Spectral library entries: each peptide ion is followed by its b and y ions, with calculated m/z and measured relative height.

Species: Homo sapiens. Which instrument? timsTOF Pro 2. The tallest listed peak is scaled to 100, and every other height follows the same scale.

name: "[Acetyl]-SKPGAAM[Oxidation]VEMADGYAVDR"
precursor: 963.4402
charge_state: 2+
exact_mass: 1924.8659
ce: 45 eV
x: [680.336, 795.363, 866.400, 929.440, 1126.483, 1225.552, 1537.666]
rel_int: [95, 61, 76, 79, 100, 76, 94]
assignment: ["y6", "y7", "y8", "b9", "y10", "y11", "b15"]

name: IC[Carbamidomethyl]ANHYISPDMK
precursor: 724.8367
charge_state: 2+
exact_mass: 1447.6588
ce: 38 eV
x: [278.153, 459.202, 490.233, 577.265, 596.261, 690.349, 759.324, 853.412, 872.408, 959.440, 990.471, 1104.514, 1171.520, 1175.551, 1302.561]
rel_int: [60, 30, 22, 56, 30, 100, 66, 61, 68, 14, 34, 16, 22, 20, 21]
assignment: ["y2", "b4", "y4", "y5", "b5", "y6", "b6", "y7", "b7", "b8", "y8", "y9", "b10", "y10", "b11"]

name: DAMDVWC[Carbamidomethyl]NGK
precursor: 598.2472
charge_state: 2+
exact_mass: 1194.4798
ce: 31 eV
x: [318.177, 478.208, 532.207, 664.287, 763.356, 878.383, 1009.423]
rel_int: [100, 53, 46, 59, 90, 96, 53]
assignment: ["y3", "y4", "b5", "y5", "y6", "y7", "y8"]

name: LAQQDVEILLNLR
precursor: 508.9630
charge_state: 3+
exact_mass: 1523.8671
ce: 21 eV
x: [258.169, 314.711, 402.246, 515.330, 628.414, 784.384, 897.468, 1010.552, 1123.636]
rel_int: [35, 47, 100, 41, 9, 26, 52, 16, 24]
assignment: ["y4++", "y5++", "y3", "y4", "y5", "b7", "b8", "b9", "b10"]

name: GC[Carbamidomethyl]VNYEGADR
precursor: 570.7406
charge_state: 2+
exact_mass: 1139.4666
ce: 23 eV
x: [218.059, 317.128, 418.204, 431.171, 547.247, 594.234, 723.277, 824.353, 851.335, 923.422]
rel_int: [9, 55, 41, 50, 32, 52, 25, 100, 27, 37]
assignment: ["b2", "b3", "y4", "b4", "y5", "b5", "b6", "y7", "b8", "y8"]

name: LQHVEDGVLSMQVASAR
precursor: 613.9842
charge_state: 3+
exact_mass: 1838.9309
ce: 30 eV
x: [404.225, 478.277, 481.758, 503.294, 539.780, 607.320, 631.352, 722.347, 762.393, 779.368, 849.425, 878.437, 1078.553]
rel_int: [28, 21, 52, 34, 53, 28, 35, 25, 19, 31, 25, 100, 12]
assignment: ["y4", "b4", "y9++", "y5", "b10++", "b5", "y6", "b6", "y7", "b7", "y8", "b8", "b10"]

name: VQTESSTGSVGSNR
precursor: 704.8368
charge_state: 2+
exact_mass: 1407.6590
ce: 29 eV
x: [329.182, 376.194, 433.215, 619.316, 632.289, 676.337, 733.336, 777.385, 864.417, 951.449, 1033.480, 1080.492, 1181.539, 1309.598]
rel_int: [75, 62, 63, 49, 81, 79, 63, 66, 75, 100, 51, 59, 46, 76]
assignment: ["b3", "y3", "y4", "y6", "b6", "y7", "b7", "y8", "y9", "y10", "b11", "y11", "y12", "y13"]

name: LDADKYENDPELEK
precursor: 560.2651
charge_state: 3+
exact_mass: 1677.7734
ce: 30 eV
x: [229.118, 389.239, 415.182, 518.282, 615.335, 632.806, 690.320, 706.341, 725.838, 730.362, 783.352, 835.383, 844.405, 949.426, 973.447, 1064.453, 1136.511, 1264.606, 1290.548]
rel_int: [40, 54, 26, 13, 100, 56, 26, 25, 78, 22, 82, 20, 20, 22, 54, 19, 13, 25, 16]
assignment: ["b2", "y3", "b4", "y4", "y5", "y10++", "y11++", "b6", "y12++", "y6", "y13++", "b7", "y7", "b8", "y8", "b9", "y9", "y10", "b11"]

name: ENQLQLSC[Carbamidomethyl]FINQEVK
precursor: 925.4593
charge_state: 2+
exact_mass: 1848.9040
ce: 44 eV
x: [372.151, 375.224, 485.235, 503.282, 613.294, 617.325, 726.378, 730.409, 813.410, 877.478, 1037.508, 1120.509, 1124.541, 1233.593, 1237.625, 1365.683, 1478.767, 1604.737]
rel_int: [100, 51, 84, 93, 81, 86, 100, 61, 27, 71, 69, 25, 60, 33, 77, 31, 35, 30]
assignment: ["b3", "y3", "b4", "y4", "b5", "y5", "b6", "y6", "b7", "y7", "y8", "b9", "y9", "b10", "y10", "y11", "y12", "b13"]

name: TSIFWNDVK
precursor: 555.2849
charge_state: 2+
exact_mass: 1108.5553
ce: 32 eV
x: [246.181, 361.208, 449.239, 475.251, 635.319, 661.330, 808.399, 921.483, 963.457, 1008.515]
rel_int: [29, 43, 21, 73, 78, 94, 100, 57, 22, 24]
assignment: ["y2", "y3", "b4", "y4", "b5", "y5", "y6", "y7", "b8", "y8"]

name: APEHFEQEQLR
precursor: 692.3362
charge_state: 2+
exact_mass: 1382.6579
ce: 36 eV
x: [416.262, 582.267, 673.363, 802.405, 949.474, 968.411, 1086.533, 1096.469, 1209.553, 1215.575, 1312.628]
rel_int: [80, 100, 63, 43, 36, 66, 41, 51, 67, 46, 38]
assignment: ["y3", "b5", "y5", "y6", "y7", "b8", "y8", "b9", "b10", "y9", "y10"]

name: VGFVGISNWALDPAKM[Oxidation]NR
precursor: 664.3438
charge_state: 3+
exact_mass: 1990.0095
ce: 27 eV
x: [304.166, 403.234, 460.255, 573.340, 635.329, 666.330, 766.388, 794.899, 844.433, 917.967]
rel_int: [48, 40, 30, 10, 31, 31, 26, 100, 71, 33]
assignment: ["b3", "b4", "b5", "b6", "y5", "y11++", "y13++", "y14++", "y15++", "y16++"]